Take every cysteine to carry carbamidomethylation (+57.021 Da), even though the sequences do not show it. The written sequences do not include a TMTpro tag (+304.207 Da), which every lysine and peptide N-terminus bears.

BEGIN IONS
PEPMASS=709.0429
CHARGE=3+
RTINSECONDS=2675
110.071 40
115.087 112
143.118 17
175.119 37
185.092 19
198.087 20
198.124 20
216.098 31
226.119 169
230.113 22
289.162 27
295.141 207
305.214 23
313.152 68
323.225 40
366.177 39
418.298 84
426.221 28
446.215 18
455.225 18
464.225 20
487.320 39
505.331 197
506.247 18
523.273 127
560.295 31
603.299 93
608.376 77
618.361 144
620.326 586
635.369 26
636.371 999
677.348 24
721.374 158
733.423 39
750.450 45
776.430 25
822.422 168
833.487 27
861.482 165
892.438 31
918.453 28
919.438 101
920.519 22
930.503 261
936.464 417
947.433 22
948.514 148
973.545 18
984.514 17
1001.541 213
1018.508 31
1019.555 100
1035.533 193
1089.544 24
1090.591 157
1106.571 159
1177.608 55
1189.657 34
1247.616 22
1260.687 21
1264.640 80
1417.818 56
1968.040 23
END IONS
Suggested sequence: LSMPQSAAVNTTPPHNR, 0.99
Elemental formula: C84[13C]7H150N26[15N]2O28S | Monoisotopic mass: 2124.1071 Da | Matched intensity: 91% | Bonds covered: 16 of 16 | Source protein: Ral GTPase-activating protein subunit beta (Ralgapb, P86410)
Matched peaks:
Imm-H 110.071
y1 175.119
internal-QS-H2O 198.087
internal-PQ-CO 198.124
internal-QS 216.098
internal-PQ 226.119
internal-SAA 230.113
y2 289.162
internal-PQS-H2O 295.141
tag ion 305.214
internal-PQS 313.152
b1 418.298
y3 426.221
internal-PPHN 446.215
internal-PQSAA 455.225
b2-H2O 487.320
b2 505.331
y4-NH3 506.247
y4 523.273
y5-NH3 603.299
a3 608.376
b3-H2O 618.361
y5 620.326
b3 636.371
y6 721.374
b4 733.423
y7 822.422
a5 833.487
b5 861.482
y8-H2O 918.453
y8-NH3 919.438
a6 920.519
b6-H2O 930.503
y8 936.464
b6 948.514
b7-H2O 1001.541
y9-NH3 1018.508
b7 1019.555
y9 1035.533
y10-NH3 1089.544
b8 1090.591
y10 1106.571
y11 1177.608
b9 1189.657
y12-NH3 1247.616
y12 1264.640

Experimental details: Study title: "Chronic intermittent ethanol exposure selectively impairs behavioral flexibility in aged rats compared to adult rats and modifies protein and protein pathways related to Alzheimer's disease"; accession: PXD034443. The sample material stems from Rattus norvegicus. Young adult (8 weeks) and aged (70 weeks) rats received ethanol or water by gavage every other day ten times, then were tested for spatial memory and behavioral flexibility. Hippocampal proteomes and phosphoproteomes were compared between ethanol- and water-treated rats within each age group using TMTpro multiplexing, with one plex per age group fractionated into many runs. Sample conditions: material: hippocampus; time: aged (70 weeks old at start); tmt mix: ethanol gavage and water gavage rats; fraction: 8. Digestion: trypsin. Run on Q Exactive HF.